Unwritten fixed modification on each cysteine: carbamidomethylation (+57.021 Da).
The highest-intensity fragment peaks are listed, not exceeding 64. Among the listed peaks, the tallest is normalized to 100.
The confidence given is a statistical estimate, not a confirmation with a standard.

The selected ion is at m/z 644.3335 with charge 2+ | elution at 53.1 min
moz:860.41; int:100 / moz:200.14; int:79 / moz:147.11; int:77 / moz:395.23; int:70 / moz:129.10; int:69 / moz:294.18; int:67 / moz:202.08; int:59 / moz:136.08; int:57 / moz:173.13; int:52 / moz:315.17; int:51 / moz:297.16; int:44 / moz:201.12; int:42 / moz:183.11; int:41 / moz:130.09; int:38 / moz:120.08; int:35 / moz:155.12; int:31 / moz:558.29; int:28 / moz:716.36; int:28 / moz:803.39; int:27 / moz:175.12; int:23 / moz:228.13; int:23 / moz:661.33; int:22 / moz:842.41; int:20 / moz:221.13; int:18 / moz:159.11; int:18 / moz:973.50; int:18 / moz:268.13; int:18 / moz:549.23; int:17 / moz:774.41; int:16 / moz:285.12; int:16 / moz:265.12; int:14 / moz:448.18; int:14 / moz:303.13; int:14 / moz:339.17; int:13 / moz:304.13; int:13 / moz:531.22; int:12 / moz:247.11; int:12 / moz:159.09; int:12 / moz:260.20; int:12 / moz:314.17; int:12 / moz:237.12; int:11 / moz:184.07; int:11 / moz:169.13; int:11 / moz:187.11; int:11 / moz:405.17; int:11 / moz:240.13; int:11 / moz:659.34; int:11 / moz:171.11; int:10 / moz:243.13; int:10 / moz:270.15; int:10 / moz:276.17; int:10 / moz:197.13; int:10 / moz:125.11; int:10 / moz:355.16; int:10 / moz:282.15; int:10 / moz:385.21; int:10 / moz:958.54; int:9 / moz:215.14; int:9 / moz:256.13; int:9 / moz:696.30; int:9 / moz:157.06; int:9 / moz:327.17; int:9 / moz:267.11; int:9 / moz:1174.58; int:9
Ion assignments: 147.11 = y1 | 294.18 = y2 | 395.23 = y3 | 558.29 = y4 | 659.34 = y5 | 716.36 = y6 | 803.39 = y7 | 860.41 = y8 | 973.50 = y9 | 1174.58 = y11 | 201.12 = b2 | 315.17 = b3 | 129.10 = y1-H2O | 130.09 = y1-NH3 | 276.17 = y2-H2O | 842.41 = y8-H2O | 183.11 = b2-H2O | 297.16 = b3-H2O | 173.13 = a2 | 171.11 = internal LG | 184.07 = internal SN-H2O | 200.14 = internal NL-CO | 202.08 = internal SN | 228.13 = internal NL | 237.12 = internal TY-CO | 247.11 = internal TY-H2O | 265.12 = internal TY | 303.13 = internal GSGT | 120.08 = immonium F | 136.08 = immonium Y
Best match: LSNLGSGTYTFK
Confidence: high, 99%
Formula: C58H90N14O19; Matched intensity: 72%; Cleavages seen: 11 of 11; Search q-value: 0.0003; From protein: Methyl-accepting transducer domain-containing protein (TDE_2585, Q73K32); Order taken from the database: none

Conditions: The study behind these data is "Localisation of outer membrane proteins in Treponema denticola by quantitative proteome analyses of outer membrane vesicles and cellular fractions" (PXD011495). Source organism: Treponema denticola ATCC 35405. Experimental condition: strain: ATCC 35405. Digested with trypsin. The mass spectrometer used was Q Exactive, with HCD as the fragmentation method.